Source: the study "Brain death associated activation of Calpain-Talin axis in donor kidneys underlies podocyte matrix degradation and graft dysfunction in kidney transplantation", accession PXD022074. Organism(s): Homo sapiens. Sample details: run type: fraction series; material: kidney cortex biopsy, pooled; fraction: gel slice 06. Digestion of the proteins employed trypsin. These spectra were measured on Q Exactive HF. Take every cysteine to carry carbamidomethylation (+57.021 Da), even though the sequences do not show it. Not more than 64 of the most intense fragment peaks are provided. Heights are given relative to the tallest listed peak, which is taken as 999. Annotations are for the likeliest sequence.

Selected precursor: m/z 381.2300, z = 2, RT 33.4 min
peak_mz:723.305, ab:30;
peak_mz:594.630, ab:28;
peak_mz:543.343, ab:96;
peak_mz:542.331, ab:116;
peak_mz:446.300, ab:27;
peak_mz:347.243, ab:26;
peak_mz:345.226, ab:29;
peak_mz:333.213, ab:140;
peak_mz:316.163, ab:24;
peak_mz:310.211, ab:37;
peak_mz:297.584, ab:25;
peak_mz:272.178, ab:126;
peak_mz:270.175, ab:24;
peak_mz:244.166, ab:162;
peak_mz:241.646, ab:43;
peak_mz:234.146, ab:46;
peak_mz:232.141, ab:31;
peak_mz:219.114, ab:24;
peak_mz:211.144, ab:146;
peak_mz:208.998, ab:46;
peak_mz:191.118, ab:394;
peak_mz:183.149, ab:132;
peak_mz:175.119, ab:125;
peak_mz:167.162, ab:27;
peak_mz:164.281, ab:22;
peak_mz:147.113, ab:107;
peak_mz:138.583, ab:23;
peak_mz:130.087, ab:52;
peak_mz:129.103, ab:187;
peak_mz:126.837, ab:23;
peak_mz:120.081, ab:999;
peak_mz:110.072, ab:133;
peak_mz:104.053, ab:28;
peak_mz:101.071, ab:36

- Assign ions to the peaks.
  147.113 [y1 +K]; 234.146 [y2 +S]; 333.213 [y3 +V]; 446.300 [y4 +I]; 543.343 [y5 +P]; 272.178 [y5++]; 219.114 [b2 +FA]; 316.163 [b3 +P]; 129.103 [y1-H2O]; 130.087 [y1-NH3]; 191.118 [a2]; 183.149 [internal PI-CO]; 211.144 [internal PI]; 310.211 [internal PIV]; 120.081 [immonium F]

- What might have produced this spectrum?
    FAPIVSK: 99%

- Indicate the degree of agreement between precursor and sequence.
  That is an error of -3.8 ppm, since the calculated m/z is 381.2314.

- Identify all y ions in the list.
  y1, y2, y3, y4 and y5.

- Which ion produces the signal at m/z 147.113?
  The peak at m/z 147.113 is y1: the last residue (K), charge 1+.